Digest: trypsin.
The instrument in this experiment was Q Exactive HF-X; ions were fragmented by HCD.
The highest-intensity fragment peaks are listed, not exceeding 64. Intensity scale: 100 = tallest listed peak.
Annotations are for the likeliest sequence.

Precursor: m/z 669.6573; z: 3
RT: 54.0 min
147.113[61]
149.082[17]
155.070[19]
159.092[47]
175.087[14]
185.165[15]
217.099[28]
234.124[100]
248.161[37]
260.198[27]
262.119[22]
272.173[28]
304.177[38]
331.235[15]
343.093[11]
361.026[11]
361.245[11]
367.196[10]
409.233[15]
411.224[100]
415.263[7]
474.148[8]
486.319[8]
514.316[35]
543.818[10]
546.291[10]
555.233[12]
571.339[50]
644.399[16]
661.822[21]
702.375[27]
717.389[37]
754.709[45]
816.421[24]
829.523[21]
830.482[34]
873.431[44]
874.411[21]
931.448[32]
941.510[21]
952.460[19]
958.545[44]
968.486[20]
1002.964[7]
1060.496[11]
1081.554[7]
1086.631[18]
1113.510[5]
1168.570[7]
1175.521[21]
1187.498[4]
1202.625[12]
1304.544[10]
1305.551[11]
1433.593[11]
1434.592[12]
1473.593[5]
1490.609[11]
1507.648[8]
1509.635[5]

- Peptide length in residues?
  16 amino acid residues.

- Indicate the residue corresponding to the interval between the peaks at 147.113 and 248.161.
  The gap comes to 101.048. The residue that fits is threonine (T), residue mass 101.048.

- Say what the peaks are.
  234.124 a2; 147.113 y1; 159.092 immonium W; 873.431 y14++; 248.161 y2; 717.389 y6; 830.482 y7; 262.119 b2; 941.510 y8-NH3; 1086.631 y9; 361.245 y3; 543.818 y9++; 474.148 internal DDEN

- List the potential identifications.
  NFDDENWKQLNNQITK
Probability correct: 99%
Other candidates: none

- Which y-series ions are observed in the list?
  y1, y2, y3, y6, y7, y9 and y14.

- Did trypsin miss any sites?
  The enzyme failed to cut after K8, giving a count of 1.

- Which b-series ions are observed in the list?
  b2.